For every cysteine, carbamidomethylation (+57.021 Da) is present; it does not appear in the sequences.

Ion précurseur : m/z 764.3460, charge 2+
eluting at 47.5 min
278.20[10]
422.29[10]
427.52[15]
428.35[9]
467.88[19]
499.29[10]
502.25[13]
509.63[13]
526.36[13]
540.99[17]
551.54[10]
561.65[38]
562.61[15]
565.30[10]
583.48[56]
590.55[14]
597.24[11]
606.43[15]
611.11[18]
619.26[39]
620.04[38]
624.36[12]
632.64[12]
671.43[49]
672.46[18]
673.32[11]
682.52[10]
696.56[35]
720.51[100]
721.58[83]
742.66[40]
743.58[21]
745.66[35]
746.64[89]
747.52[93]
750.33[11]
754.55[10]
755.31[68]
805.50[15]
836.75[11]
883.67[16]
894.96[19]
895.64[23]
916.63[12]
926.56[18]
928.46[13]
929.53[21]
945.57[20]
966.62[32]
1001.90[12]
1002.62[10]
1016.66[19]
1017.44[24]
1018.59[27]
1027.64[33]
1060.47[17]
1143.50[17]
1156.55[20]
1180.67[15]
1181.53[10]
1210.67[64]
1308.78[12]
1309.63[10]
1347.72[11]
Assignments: 583.48 y5, 696.56 y6, 895.64 y8, 966.62 y9, 1210.67 y11, 671.43 y12++, 945.57 b8, 1060.47 b9, 1347.72 b12, 928.46 b8-NH3, 755.31 precursor-H2O++
Putative peptide: WMDEAQALDTADR(+6.02)
Reliability: confident, 99%
Modifications: a heavy SILAC label on R13
Error: +0.5 ppm
Bond coverage: 8 of 12
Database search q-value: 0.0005
From protein: N-alpha-acetyltransferase 15, NatA auxiliary subunit (Naa15, Q80UM3)
Location: 430-442
Neutral mass: 1526.677 Da
Order not fixed by the main ion series: D3-E4, Q6-A7, T10-D12

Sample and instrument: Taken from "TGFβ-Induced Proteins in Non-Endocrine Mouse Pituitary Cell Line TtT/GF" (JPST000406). Derived from Mus musculus. Conditions of this sample: strain: TtT/GF; material: cultured cells; silac mix: vehicle (light) and TGFβ (heavy); fraction: fraction 1. Enzyme used for proteolysis: trypsin. The instrument was LTQ Orbitrap. Expect fragment mass errors of up to 0.5 m/z.